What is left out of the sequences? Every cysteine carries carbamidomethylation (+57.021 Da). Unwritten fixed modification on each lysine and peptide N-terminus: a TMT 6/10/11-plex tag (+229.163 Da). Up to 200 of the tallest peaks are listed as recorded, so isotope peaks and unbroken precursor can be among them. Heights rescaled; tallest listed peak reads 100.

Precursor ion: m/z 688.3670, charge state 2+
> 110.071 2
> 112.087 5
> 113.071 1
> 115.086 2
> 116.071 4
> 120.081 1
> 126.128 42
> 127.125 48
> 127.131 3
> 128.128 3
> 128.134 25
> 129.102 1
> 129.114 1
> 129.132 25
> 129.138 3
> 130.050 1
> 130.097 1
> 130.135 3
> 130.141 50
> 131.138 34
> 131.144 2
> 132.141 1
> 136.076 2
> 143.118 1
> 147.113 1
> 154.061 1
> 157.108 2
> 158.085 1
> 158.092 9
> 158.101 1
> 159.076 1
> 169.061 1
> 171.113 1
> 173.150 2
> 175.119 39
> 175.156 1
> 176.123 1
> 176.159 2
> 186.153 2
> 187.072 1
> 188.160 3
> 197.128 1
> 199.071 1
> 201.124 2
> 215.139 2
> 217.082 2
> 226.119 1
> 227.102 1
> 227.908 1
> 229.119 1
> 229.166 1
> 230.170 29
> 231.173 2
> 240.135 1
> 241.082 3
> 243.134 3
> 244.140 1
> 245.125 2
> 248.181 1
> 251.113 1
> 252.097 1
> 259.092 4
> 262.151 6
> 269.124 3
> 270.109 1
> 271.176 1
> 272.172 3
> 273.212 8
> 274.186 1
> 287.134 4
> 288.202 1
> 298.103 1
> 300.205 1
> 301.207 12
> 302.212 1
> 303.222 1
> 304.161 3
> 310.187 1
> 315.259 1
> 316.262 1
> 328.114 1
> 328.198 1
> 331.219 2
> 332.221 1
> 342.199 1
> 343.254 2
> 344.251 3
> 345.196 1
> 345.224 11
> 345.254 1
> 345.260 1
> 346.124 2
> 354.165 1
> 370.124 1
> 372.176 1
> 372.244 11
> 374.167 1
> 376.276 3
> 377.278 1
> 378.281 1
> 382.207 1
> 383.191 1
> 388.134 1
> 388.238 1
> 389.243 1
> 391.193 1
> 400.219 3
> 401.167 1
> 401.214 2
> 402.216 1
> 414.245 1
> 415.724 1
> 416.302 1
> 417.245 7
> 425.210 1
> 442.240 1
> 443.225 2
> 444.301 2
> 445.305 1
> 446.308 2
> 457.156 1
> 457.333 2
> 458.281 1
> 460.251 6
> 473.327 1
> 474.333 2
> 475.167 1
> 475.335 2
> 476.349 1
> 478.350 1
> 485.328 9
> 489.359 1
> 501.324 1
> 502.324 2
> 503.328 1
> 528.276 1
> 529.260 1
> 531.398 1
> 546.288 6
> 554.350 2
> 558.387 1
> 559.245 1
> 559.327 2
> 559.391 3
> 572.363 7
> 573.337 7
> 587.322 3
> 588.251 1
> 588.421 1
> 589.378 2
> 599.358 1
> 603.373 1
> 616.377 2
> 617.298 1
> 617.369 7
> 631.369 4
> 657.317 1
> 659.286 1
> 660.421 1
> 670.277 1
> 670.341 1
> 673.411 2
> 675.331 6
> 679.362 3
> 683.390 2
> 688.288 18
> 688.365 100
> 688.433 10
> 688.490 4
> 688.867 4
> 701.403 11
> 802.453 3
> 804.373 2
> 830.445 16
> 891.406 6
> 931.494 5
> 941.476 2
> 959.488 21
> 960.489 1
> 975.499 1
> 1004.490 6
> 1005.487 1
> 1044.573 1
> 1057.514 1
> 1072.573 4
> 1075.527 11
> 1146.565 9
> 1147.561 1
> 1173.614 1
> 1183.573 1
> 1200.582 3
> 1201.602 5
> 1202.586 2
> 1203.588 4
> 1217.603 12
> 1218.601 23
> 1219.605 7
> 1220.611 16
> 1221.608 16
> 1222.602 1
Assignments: 175.119 is y1 +R; 304.161 is y2 +E; 417.245 is y3 +L; 546.288 is y4 +E; 675.331 is y5 +E; 804.373 is y6 +E; 891.406 is y7 +S; 1004.490 is y8 +L; 1075.527 is y9 +A; 301.207 is b1 +A; 372.244 is b2 +A; 485.328 is b3 +L; 572.363 is b4 +S; 701.403 is b5 +E; 830.445 is b6 +E; 959.488 is b7 +E; 1072.573 is b8 +L; 157.108 is y1-H2O; 158.092 is y1-NH3; 287.134 is y2-NH3; 400.219 is y3-NH3; 528.276 is y4-H2O; 529.260 is y4-NH3; 657.317 is y5-H2O; 1057.514 is y9-H2O; 554.350 is b4-H2O; 683.390 is b5-H2O; 941.476 is b7-H2O; 273.212 is a1; 344.251 is a2; 457.333 is a3; 673.411 is a5; 802.453 is a6; 931.494 is a7; 1044.573 is a8; 679.362 is parent-H2O^2; 688.365 is parent^2; 199.071 is internal SE-H2O; 201.124 is internal LS; 215.139 is internal EL-CO; 217.082 is internal SE; 241.082 is internal EE-H2O; 243.134 is internal EL; 259.092 is internal EE; 328.114 is internal SEE-H2O; 346.124 is internal SEE; 354.165 is internal EEL-H2O; 370.124 is internal EEE-H2O; 372.176 is internal EEL; 388.134 is internal EEE; 475.167 is internal SEEE; 112.087 is imm. R-NH3; 129.114 is imm. R; 230.170 is tag ion; 126.128 is reporter; 127.125 is reporter; 127.131 is reporter; 128.128 is reporter; 128.134 is reporter; 129.132 is reporter; 129.138 is reporter; 130.135 is reporter; 130.141 is reporter; 131.138 is reporter; 131.144 is reporter; 132.141 is reporter M+1; 176.123 is y1 M+1; 231.173 is tag ion M+1; 302.212 is b1 M+1; 345.254 is a2 M+1; 688.867 is parent^2 M+1; 960.489 is b7 M+1; 1005.487 is y8 M+1
Match: AALSEEELER, 99%
Modifications: only the fixed ones
Molecular formula: C55[13C]4H99N14[15N]O22
Explained intensity: 68%
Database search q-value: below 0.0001
Protein's organism: Homo sapiens
Precursor neutral mass: 1374.719 Da
Order not shown by the fragments: none

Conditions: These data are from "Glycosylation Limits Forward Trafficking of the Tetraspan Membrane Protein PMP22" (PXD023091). Biological source: Homo sapiens. The study asks how N-glycosylation and ER quality control factors limit plasma membrane trafficking of PMP22 and its Charcot-Marie-Tooth disease variants. Myc-tagged wild type, glycosylation-deficient N41Q and unstable L16P PMP22 were expressed in HEK293 cells and co-immunoprecipitated with anti-myc beads; interacting proteins were quantified by TMT 6-plex against mock (untagged) controls. The sample: strain: HEK293; material: cell lysate; treatment: anti-myc co-immunoprecipitation (PMP22 bait); extract: anti-myc immunoprecipitate; method: TMT 6-plex, MudPIT LC-MS/MS. Enzyme used for proteolysis: trypsin. Fragmentation was done with HCD.